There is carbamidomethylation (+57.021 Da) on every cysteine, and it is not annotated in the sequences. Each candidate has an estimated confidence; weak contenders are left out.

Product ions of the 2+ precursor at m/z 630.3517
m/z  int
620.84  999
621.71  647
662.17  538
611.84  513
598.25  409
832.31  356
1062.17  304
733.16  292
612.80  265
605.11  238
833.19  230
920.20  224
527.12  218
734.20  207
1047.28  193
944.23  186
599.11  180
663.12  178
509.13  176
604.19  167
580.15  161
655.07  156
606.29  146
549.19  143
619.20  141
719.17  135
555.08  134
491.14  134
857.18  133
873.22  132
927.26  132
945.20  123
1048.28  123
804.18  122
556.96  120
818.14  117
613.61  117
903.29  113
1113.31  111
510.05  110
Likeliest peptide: GSVLAVAGGGSASVK - high, 99%
Elemental formula: C53H94N16O19; Monoisotopic mass: 1258.6881 Da; Mass error: +0.6 ppm; Share of listed intensity explained: 40%; Precursor neutral mass: 1258.689 Da; Residues whose order the peaks leave open: G1-L4, S11-A12, S13-V14
Annotation:
491.14: y5
605.11: y7
662.17: y8
733.16: y9
832.31: y10
903.29: y11
527.12: b6
598.25: b7
655.07: b8
927.26: b12
1113.31: b14
509.13: b6-H2O
580.15: b7-H2O
599.11: b7 iso1
663.12: y8 iso1
833.19: y10 iso1

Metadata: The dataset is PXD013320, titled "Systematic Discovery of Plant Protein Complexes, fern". Taxon: Ceratopteris richardii. Digestion: trypsin. Which instrument? Orbitrap Fusion. The fragment scans are low resolution (about ±0.5 m/z).